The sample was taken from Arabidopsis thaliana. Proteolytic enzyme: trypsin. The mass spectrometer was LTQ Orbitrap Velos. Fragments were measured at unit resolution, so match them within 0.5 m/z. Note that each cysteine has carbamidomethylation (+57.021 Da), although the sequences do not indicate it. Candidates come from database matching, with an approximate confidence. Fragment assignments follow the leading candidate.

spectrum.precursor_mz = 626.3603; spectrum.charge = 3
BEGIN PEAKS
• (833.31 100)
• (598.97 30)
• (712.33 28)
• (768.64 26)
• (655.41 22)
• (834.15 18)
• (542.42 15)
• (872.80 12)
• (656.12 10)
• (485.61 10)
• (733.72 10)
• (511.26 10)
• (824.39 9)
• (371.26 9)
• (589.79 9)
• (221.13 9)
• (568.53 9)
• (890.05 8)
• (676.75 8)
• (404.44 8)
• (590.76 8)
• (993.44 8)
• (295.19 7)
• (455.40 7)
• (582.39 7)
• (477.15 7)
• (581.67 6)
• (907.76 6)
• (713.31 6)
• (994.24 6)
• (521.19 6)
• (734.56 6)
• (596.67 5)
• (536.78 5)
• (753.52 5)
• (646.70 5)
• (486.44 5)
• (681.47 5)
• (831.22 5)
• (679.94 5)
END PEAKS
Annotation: 485.61 is y7^2+, 542.42 is y8^2+ +L, 598.97 is y9^2+ +I, 655.41 is y10^2+ +L, 712.33 is y11^2+ +L, 768.64 is y12^2+ +L, 833.31 is y13^2+ +E, 455.40 is b4, 568.53 is b5 +L, 681.47 is b6 +L, 907.76 is b8 +IL, 589.79 is y9-H2O^2+
Rank 1: VLELLLILEQHWSQR
Confidence: 99%
Alternative assignments: none in contention
Modifications: none | Calculated monoisotopic mass: 1876.0571 Da | Precursor error: +1.1 ppm | Share of listed intensity explained: 55% | Bonds covered: 7 of 14 | Neutral mass: 1876.059 Da | Order not shown by the fragments: V1-L2, E9-R15